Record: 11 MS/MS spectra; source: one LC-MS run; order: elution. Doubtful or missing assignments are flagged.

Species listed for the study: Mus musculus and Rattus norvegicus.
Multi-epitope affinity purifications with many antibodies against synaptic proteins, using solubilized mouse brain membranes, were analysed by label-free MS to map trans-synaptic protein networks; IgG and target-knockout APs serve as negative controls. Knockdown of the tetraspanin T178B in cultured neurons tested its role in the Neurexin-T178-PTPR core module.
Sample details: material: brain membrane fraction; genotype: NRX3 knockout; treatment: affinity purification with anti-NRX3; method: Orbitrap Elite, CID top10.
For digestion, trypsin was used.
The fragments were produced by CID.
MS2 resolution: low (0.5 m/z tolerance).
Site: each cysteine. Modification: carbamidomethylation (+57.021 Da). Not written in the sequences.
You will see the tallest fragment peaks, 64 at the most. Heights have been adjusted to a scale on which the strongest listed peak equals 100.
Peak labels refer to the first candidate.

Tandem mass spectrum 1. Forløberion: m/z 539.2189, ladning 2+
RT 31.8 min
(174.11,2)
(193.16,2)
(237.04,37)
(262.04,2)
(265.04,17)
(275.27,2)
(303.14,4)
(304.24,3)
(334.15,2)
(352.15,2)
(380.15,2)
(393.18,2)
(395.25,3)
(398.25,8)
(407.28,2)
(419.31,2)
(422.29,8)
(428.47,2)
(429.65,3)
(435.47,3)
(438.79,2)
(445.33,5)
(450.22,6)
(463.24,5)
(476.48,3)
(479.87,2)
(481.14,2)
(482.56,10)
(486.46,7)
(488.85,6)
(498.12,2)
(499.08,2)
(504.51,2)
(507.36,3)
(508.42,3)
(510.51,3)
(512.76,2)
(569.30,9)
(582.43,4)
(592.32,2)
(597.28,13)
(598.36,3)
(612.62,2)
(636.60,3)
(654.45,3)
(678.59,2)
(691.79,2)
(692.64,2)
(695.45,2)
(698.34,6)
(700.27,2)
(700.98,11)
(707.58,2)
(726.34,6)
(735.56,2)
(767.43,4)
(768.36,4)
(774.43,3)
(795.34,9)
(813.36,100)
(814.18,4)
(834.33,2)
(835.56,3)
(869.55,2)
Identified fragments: 450.22: y3, 597.28: y4, 726.34: y5, 813.36: y6, 265.04: b2, 481.14: b4, 795.34: y6-H2O, 463.24: b4-H2O, 237.04: a2, 598.36: y4 isotope, 814.18: y6 isotope
Top candidate: TYSEFCS[Formyl]R
How sure: 80%
Other candidates: nothing close

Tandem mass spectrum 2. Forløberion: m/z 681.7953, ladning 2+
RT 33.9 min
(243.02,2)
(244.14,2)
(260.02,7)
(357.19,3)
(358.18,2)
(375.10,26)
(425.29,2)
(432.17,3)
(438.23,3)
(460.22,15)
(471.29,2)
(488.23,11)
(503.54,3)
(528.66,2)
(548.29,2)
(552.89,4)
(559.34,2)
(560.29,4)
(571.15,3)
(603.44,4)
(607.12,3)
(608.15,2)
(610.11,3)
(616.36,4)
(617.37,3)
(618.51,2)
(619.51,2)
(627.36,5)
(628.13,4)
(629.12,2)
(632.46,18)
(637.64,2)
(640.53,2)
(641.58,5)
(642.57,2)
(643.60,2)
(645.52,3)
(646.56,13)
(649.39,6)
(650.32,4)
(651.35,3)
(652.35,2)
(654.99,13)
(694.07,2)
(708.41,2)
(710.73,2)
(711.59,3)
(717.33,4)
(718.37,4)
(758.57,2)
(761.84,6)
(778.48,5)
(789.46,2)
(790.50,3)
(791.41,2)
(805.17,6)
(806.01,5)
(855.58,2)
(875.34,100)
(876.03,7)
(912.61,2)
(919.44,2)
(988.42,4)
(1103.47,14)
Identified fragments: 875.34: y7, 988.42: y8, 1103.47: y9, 260.02: b2, 375.10: b3, 488.23: b4, 243.02: b2-NH3, 357.19: b3-H2O, 471.29: b4-NH3, 460.22: a4
Top candidate: MQDIPEETES[Formyl]R
How sure: 50%
Other candidates: MQDIPEET[Formyl]ESR (prob. 35%)

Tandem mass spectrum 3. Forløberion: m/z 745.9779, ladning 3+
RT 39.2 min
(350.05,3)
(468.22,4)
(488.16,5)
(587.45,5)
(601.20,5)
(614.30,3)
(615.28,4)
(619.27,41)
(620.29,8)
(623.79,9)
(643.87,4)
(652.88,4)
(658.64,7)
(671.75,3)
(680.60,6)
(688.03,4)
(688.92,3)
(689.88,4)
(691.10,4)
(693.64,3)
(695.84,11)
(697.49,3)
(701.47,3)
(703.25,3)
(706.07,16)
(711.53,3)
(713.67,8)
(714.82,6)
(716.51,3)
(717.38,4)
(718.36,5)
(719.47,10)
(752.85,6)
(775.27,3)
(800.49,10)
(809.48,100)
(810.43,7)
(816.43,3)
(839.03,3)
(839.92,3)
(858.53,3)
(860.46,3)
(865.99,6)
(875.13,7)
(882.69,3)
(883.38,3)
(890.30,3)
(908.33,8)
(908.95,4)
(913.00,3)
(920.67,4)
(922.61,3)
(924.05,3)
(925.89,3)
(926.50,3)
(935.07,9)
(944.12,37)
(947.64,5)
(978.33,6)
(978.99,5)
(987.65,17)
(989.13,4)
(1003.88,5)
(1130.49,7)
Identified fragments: 350.05: y3, 619.27: y6, 488.16: b4, 809.48: b14 2+, 944.12: b17 2+, 987.65: b18 2+, 800.49: b14-H2O 2+, 935.07: b17-H2O 2+, 620.29: y6 isotope
Top candidate: MQDIPEETESRDGEPTASES[Formyl]
How sure: 75%
Other candidates: MQDIPEETESRDGEPTAS[Formyl]ES (prob. 10%)

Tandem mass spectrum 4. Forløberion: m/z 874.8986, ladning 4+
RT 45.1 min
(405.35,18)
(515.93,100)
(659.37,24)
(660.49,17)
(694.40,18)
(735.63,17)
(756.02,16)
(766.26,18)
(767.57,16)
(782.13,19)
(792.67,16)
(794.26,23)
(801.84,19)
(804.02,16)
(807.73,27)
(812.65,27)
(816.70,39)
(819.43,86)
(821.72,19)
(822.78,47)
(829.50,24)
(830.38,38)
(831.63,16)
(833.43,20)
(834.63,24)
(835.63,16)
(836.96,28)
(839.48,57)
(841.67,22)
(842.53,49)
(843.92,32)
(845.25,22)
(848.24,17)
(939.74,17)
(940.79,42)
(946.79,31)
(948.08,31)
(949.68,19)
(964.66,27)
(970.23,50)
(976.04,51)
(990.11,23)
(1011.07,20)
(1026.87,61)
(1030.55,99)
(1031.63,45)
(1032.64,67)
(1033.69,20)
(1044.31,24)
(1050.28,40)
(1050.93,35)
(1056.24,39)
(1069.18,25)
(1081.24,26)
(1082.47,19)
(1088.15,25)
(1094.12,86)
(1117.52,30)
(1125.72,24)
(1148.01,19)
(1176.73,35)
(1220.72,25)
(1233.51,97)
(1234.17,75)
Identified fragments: 659.37: y7, 819.43: y8, 1030.55: y10, 515.93: y10 2+, 976.04: y27 3+, 1094.12: y31 3+, 801.84: b15 2+, 1148.01: b21 2+, 1176.73: b22 2+, 1233.51: b23 2+, 822.78: b23 3+, 1117.52: b32 3+, 946.79: b18 2+ or b26 3+, 1056.24: y30 3+ or b30 3+, 1031.63: y10 isotope
Top candidate: SELAGIEQSHTSAYKDSSQCN[Deamidated]GNPNCGSIAALK isolated at M+1
How sure: 60%
Other candidates: SELAGIEQ[Deamidated]SHTSAYKDSSQCNGNPNCGSIAALK isolated at M+1 (prob. 5%)

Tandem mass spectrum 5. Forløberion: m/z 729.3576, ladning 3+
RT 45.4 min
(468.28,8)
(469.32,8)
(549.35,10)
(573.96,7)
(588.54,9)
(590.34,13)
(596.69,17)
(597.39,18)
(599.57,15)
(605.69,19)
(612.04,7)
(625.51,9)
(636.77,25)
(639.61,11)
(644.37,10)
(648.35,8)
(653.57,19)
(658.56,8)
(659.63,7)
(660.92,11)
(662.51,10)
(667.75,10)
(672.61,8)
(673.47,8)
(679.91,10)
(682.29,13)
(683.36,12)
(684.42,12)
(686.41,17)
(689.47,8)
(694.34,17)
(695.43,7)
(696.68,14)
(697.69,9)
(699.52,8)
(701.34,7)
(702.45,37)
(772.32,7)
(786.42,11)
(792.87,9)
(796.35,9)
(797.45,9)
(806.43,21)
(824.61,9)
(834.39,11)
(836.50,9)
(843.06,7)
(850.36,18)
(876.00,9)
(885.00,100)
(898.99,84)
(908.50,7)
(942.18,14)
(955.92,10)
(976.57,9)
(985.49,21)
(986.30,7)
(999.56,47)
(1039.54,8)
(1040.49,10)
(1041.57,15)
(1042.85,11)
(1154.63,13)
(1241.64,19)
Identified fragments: 549.35: y5, 662.51: y6, 806.43: y8, 976.57: y10, 686.41: y13 2+, 786.42: y15 2+, 850.36: y17 2+, 898.99: y18 2+, 955.92: y19 2+, 999.56: y20 2+, 605.69: b12 2+, 644.37: y6-H2O, 701.34: y7-H2O, 702.45: y7-NH3, 469.32: b5-H2O, 625.51: b13-H2O 2+
Top candidate: TSSNPGALSHET[Formyl]GLSGLETATK
How sure: 60%
Other candidates: TSSNPGALS[Formyl]HETGLSGLETATK (prob. 15%)

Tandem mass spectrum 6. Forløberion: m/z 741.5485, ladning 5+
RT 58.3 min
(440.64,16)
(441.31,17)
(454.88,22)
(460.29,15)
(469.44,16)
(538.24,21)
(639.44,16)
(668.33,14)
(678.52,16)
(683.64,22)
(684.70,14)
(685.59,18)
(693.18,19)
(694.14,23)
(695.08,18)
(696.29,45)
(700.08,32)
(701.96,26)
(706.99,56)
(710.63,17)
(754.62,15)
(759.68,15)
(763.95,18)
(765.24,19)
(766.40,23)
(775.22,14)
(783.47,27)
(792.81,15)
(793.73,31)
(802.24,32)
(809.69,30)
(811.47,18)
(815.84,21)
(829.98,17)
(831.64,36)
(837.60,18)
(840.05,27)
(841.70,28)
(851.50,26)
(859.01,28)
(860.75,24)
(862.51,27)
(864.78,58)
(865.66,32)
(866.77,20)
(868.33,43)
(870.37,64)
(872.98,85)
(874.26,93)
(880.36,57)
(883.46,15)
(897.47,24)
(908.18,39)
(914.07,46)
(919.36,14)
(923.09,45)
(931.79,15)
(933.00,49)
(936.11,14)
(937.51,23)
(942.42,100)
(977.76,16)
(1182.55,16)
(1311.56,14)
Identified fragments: 538.24: y4, 639.44: y5, 696.29: y6, 783.47: y7, 880.36: y8, 937.51: y9, 469.44: y9 2+, 837.60: y23 3+, 775.22: b8, 908.18: b18 2+, 763.95: b22 3+, 874.26: b25 3+, 923.09: b26 3+, 765.24: y7-H2O, 766.40: y7-NH3, 919.36: y9-H2O, 1311.56: y12-NH3, 942.42: b27 3+ or b19-H2O 2+
Top candidate: SEDLSSGVPKPPAAS[Formyl]ILHSHSYSDEFGPSGTDFTR
How sure: 10%
Other candidates: SEDLSSGVPKPPAASILHS[Formyl]HSYSDEFGPSGTDFTR (prob. 5%); SEDLSSGVPKPPAASILHSHS[Formyl]YSDEFGPSGTDFTR (prob. 5%); SEDLSSGVPKPPAASILHSHSYS[Formyl]DEFGPSGTDFTR (prob. 5%)

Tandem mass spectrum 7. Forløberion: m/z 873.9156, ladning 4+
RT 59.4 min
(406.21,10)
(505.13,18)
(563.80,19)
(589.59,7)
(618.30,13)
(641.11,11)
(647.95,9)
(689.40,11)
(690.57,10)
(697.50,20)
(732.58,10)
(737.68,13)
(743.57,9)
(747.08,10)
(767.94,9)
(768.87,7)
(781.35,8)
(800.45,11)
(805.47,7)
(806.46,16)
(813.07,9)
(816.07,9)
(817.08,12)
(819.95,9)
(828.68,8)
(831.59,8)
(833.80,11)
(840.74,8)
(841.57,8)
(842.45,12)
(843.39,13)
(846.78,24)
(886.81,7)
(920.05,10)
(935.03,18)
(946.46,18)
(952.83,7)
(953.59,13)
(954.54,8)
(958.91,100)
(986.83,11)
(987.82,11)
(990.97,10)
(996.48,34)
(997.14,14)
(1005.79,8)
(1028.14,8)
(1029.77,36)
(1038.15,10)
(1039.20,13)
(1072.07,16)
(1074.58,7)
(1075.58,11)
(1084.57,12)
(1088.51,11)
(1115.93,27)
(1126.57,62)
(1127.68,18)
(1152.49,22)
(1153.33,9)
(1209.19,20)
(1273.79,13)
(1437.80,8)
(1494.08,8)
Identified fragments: 406.21: y3, 505.13: y4, 618.30: y5, 689.40: y6, 946.46: y8, 1075.58: y9, 589.59: b11 2+, 816.07: b15 2+, 1088.51: b21 2+, 1152.49: b22 2+, 1209.19: b23 2+, 806.46: b23 3+, 1273.79: b24 2+, 1437.80: b27 2+, 958.91: b27 3+, 1494.08: b28 2+, 996.48: b28 3+, 1029.77: b29 3+, 1115.93: b31 3+, 842.45: b16-H2O 2+, 800.45: y7-NH3 or b23-H2O 3+, 817.08: y14 2+ or y7
Top candidate: ASFFAASDENHRPLSAASNSDQLEEQALVQMK isolated at M+1
How sure: 85%
Other candidates: nothing close

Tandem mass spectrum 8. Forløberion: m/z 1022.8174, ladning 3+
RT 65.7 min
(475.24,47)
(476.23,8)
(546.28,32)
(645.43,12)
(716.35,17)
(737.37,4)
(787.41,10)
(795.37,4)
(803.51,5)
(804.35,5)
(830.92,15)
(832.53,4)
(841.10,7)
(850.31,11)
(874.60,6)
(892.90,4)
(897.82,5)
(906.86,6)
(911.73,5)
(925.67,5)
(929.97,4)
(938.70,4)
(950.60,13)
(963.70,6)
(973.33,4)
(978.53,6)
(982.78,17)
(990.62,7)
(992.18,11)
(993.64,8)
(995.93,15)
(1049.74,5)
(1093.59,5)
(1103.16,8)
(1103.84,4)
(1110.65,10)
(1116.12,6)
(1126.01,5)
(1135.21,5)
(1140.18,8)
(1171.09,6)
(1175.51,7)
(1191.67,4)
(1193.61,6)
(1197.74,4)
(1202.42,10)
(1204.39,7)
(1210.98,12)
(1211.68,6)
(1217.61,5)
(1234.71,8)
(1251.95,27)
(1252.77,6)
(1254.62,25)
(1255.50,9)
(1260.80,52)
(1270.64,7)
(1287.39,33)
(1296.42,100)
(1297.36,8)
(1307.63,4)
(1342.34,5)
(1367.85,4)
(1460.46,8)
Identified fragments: 475.24: y4, 546.28: y5, 645.43: y6, 716.35: y7, 787.41: y8, 950.60: y9, 1110.65: y10, 1254.62: y12, 1270.64: y24 2+, 850.31: b16 2+, 978.53: b19 2+, 1140.18: b21 2+, 1175.51: b22 2+, 1210.98: b23 2+, 1260.80: b24 2+, 1296.42: b25 2+, 1460.46: b28 2+, 1093.59: y10-NH3, 795.37: b8-H2O, 1287.39: b25-H2O 2+, 1202.42: b23-H2O 2+ or b23-NH3 2+, 1251.95: b24-H2O 2+ or b24-NH3 2+, 476.23: y4 isotope, 1255.50: y12 isotope
Top candidate: SFSGFSISQSKENLDALGSCYAAVAPCAK isolated at M+1
How sure: 90%
Other candidates: nothing close

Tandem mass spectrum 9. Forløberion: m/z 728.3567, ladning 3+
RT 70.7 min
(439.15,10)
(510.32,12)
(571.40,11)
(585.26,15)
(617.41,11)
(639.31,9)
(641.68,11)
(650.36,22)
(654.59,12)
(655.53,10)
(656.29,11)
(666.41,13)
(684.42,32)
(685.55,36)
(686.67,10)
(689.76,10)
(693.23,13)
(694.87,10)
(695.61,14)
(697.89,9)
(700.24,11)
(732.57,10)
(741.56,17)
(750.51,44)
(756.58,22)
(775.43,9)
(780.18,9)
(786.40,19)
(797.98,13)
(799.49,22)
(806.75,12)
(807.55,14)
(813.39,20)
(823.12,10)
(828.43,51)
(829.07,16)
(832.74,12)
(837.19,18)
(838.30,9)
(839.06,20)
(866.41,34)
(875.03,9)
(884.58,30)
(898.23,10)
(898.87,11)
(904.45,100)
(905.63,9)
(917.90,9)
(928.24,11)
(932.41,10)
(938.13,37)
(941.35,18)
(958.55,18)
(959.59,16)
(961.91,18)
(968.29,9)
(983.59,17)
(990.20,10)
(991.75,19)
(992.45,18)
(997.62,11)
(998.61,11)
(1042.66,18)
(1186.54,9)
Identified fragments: 439.15: y3, 510.32: y4, 639.31: y5, 786.40: y6, 958.55: y8, 1186.54: y10, 650.36: y11 2+, 685.55: y12 2+, 750.51: y13 2+, 1042.66: y18 2+, 571.40: b5, 684.42: b6, 813.39: b7, 884.58: b8, 997.62: b9, 666.41: b6-H2O, 866.41: b8-H2O, 828.43: b15-H2O 2+
Top candidate: VTEQLIEAINNGDFEAYT[Formyl]K
How sure: 85%
Other candidates: nothing close

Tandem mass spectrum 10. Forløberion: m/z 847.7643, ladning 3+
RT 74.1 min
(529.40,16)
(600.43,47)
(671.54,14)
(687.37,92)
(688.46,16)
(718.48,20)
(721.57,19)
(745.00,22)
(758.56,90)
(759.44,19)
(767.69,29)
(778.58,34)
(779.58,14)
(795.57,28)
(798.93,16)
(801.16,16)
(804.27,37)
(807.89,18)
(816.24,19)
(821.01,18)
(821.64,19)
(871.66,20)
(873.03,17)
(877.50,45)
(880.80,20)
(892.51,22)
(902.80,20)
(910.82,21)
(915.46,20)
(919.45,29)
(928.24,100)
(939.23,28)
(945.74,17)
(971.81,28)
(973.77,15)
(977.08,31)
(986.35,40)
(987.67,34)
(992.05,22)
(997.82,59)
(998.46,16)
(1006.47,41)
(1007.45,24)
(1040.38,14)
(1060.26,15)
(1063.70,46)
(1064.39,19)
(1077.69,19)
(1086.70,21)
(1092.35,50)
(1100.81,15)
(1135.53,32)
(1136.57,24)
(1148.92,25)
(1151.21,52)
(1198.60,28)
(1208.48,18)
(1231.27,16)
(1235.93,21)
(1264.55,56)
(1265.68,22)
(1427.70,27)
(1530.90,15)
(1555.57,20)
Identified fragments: 529.40: y5, 600.43: y6, 687.37: y7, 758.56: y8, 871.66: y9, 877.50: b8, 1006.47: b9, 1135.53: b10, 1264.55: b11, 1427.70: b12, 1555.57: b13, 778.58: b13 2+, 892.51: b15 2+, 928.24: b16 2+, 1063.70: b19 2+, 1092.35: b20 2+, 688.46: y7 isotope, 759.44: y8 isotope, 1007.45: b9 isotope, 1136.57: b10 isotope, 1265.68: b11 isotope
Top candidate: ILQNS[Formyl]HGVEEEYQDLASALGLVK
How sure: 50%
Other candidates: [Formyl]-ILQNSHGVEEEYQDLASALGLVK (prob. 35%)

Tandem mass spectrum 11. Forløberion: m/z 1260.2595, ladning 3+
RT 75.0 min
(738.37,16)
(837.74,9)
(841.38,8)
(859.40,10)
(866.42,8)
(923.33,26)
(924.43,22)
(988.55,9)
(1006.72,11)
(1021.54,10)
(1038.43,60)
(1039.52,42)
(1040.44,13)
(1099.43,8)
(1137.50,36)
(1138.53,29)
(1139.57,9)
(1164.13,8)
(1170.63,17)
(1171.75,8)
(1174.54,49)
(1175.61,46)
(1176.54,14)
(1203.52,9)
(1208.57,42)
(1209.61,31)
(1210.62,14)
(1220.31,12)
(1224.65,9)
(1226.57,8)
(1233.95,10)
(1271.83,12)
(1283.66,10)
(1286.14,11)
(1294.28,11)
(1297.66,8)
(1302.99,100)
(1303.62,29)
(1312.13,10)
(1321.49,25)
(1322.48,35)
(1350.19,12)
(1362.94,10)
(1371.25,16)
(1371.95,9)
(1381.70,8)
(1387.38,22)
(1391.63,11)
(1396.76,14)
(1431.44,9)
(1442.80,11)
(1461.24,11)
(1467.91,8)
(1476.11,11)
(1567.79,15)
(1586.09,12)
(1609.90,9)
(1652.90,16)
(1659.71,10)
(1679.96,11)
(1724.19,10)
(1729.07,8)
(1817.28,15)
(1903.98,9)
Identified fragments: 738.37: y5, 866.42: y6, 923.33: y7, 1038.43: y8, 1137.50: y9, 1208.57: y10, 1302.99: y22 2+, 1387.38: y24 2+, 1174.54: b11, 1286.14: b23 2+, 1371.25: b25 2+, 1586.09: b29 2+, 1294.28: y22-H2O 2+, 1164.13: b21-H2O 2+, 1321.49: y11 or b24 2+, 1039.52: y8 isotope, 1138.53: y9 isotope, 1175.61: b11 isotope, 1209.61: y10 isotope
Top candidate: FILGEEDDSPAPPQ[Deamidated]LFTELDELLAVDGQEM[Oxidation]EWK
How sure: 45%
Other candidates: nothing close